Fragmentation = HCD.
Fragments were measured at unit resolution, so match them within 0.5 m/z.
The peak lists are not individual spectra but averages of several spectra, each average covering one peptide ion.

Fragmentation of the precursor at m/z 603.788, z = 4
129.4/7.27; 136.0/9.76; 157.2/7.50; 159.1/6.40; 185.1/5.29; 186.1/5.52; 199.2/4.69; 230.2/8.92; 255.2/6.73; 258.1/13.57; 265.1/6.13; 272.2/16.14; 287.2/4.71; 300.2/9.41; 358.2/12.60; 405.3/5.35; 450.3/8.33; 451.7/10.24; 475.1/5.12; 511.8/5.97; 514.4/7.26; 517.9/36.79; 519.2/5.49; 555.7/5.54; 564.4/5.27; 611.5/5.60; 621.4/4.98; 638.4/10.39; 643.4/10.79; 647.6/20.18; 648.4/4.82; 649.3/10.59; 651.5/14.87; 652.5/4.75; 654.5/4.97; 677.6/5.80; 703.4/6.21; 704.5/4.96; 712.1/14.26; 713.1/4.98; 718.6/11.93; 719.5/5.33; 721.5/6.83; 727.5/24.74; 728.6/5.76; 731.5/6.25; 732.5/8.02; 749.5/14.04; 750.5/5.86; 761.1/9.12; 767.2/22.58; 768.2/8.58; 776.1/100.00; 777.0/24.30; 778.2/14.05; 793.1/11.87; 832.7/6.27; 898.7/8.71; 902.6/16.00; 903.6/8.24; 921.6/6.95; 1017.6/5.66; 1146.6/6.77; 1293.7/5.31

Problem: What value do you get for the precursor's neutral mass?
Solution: 2411.123 Da, where the mass equals 4 times (m/z − 1.00728).

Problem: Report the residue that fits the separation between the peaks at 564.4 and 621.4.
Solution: Difference 57.0, in line with glycine (G) (residue mass 57.0).

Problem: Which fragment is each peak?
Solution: [(358.2, "y3"), (514.4, "y4"), (651.5, "y5"), (902.6, "y8"), (1017.6, "y9"), (1146.6, "y10"), (1293.7, "y11"), (647.6, "y11(2+)"), (727.5, "y12(2+)"), (776.1, "y13(2+)"), (517.9, "y13(3+)"), (832.7, "y14(2+)"), (300.2, "b2"), (564.4, "b4"), (621.4, "b5"), (749.5, "b6"), (638.4, "y11-H2O(2+)"), (731.5, "b6-H2O"), (732.5, "b6-NH3"), (272.2, "a2"), (721.5, "a6"), (136.0, "imm. Y"), (652.5, "y5 M+1"), (750.5, "b6 M+1"), (903.6, "y8 M+1")]

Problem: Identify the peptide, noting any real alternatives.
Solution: WIYTGQIPC(cam)FEDGGHHRPNK
Reliability: very strong, 99%

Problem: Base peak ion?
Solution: That's y13(2+) at m/z 776.1, in other words the last 13 residues (PCFEDGGHHRPNK), charge 2+.

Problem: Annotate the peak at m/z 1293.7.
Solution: Peak at m/z 1293.7, assigned y11: the last 11 residues (FEDGGHHRPNK), charge 1+.

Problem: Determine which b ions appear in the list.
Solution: b2, b4, b5 and b6.